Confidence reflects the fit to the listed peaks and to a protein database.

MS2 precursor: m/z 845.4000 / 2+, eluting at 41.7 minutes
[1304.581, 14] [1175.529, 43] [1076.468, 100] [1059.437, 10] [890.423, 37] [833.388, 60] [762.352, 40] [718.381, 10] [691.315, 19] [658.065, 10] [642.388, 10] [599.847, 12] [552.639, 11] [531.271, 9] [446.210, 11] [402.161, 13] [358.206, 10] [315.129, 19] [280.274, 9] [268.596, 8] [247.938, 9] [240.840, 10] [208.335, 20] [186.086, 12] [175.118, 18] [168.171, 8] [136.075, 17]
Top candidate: ISGQEVNEAAC(cam)D(cam)IAR
Assignment confidence: 70%
Observed mass: 1688.785 Da
Interpreted peaks: y1 175.118, internal GQ 186.086, internal GQE 315.129, internal SGQE 402.161, y5 691.315, y6 762.352, y7 833.388, y9-NH3 1059.437, y9 1076.468, y10 1175.529, y11 1304.581

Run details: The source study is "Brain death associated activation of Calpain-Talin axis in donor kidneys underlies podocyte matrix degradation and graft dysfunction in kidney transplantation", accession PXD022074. Material from Homo sapiens was analysed. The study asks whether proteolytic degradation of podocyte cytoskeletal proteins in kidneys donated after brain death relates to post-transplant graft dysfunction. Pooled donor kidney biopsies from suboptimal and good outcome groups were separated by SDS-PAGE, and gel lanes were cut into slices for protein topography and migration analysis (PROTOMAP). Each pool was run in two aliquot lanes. The sample: run type: fraction series; material: kidney cortex biopsy, pooled; fraction: gel slice 15. Protease used: trypsin. The peptides were measured on Q Exactive HF.